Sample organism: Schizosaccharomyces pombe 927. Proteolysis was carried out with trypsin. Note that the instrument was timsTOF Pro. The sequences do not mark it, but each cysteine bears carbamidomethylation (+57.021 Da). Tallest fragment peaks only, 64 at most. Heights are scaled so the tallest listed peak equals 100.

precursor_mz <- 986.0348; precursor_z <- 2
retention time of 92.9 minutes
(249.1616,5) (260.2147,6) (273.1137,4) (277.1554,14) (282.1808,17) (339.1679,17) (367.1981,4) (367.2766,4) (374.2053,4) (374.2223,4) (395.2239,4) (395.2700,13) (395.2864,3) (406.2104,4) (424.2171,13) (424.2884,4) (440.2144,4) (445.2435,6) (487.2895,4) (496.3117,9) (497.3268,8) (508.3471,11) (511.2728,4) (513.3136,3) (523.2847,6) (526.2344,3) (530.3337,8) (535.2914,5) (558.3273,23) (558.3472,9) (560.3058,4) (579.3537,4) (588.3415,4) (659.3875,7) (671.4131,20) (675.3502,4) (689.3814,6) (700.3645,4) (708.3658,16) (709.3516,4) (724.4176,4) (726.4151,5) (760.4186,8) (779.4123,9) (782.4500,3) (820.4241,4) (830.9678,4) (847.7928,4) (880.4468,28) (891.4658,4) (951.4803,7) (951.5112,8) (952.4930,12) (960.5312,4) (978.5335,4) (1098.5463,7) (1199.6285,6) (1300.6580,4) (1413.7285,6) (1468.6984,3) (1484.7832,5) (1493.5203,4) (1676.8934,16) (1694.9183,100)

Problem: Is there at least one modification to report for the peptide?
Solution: No.

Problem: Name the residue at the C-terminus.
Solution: Lysine (K).

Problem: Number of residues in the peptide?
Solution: Number of residues: 19.

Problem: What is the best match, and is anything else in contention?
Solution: LYPIALTTFATANAVGYGK
Certainty: 0.99

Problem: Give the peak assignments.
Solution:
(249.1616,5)[a2] (260.2147,6)[?] (273.1137,4)[?] (277.1554,14)[b2] (282.1808,17)[int(PIA)] (339.1679,17)[?] (367.1981,4)[y3] (367.2766,4)[?] (374.2053,4)[b3] (374.2223,4)[?] (395.2239,4)[?] (395.2700,13)[?] (395.2864,3)[?] (406.2104,4)[y4-H2O] (424.2171,13)[y4] (424.2884,4)[?] (440.2144,4)[?] (445.2435,6)[int(YPIA)] (487.2895,4)[b4] (496.3117,9)[int(PIALT)] (497.3268,8)[?] (508.3471,11)[?] (511.2728,4)[?] (513.3136,3)[?] (523.2847,6)[y5] (526.2344,3)[?] (530.3337,8)[a5] (535.2914,5)[?] (558.3273,23)[b5] (558.3472,9)[?] (560.3058,4)[?] (579.3537,4)[?] (588.3415,4)[?] (659.3875,7)[?] (671.4131,20)[b6] (675.3502,4)[?] (689.3814,6)[?] (700.3645,4)[?] (708.3658,16)[y7] (709.3516,4)[?] (724.4176,4)[?] (726.4151,5)[?] (760.4186,8)[?] (779.4123,9)[y8] (782.4500,3)[?] (820.4241,4)[?] (830.9678,4)[?] (847.7928,4)[?] (880.4468,28)[y9] (891.4658,4)[?] (951.4803,7)[y10] (951.5112,8)[?] (952.4930,12)[?] (960.5312,4)[?] (978.5335,4)[?] (1098.5463,7)[y11] (1199.6285,6)[y12] (1300.6580,4)[y13] (1413.7285,6)[y14] (1468.6984,3)[?] (1484.7832,5)[y15] (1493.5203,4)[?] (1676.8934,16)[y17-H2O] (1694.9183,100)[y17]

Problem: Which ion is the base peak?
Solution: m/z 1694.9183: y17, the last 17 residues (PIALTTFATANAVGYGK), charge 1+.